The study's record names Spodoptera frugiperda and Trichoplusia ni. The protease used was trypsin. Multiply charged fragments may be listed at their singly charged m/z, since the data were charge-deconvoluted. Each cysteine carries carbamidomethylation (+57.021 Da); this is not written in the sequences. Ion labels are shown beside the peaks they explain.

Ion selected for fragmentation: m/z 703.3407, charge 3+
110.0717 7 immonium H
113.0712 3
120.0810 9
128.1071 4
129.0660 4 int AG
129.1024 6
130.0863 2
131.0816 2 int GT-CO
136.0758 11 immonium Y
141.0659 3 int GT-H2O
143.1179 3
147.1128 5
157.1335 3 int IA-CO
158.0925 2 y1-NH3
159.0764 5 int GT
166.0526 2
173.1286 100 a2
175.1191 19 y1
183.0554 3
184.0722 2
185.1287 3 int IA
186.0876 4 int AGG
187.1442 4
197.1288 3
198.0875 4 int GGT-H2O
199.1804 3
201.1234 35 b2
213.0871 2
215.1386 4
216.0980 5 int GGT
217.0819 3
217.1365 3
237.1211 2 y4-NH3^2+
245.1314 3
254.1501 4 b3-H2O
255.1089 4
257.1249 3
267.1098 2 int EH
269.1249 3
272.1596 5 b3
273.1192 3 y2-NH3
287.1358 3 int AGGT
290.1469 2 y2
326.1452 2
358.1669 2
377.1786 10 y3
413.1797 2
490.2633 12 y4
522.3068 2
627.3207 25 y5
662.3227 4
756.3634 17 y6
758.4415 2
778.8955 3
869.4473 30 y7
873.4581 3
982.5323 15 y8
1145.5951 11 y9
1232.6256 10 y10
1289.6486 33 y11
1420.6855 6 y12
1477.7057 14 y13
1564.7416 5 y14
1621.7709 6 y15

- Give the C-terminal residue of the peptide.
  Residue: arginine (R).

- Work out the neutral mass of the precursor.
  2107.000 Da, calculated as (m/z − 1.00728) × 3.

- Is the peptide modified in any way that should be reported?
  No.

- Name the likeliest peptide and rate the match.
  - SIAGGTGSGMGSYILEHLSDR (prob. 99%)

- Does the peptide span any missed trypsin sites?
  None.

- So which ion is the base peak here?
  That's a2 at m/z 173.1286, in other words the first 2 residues (SI), charge 1+, minus CO.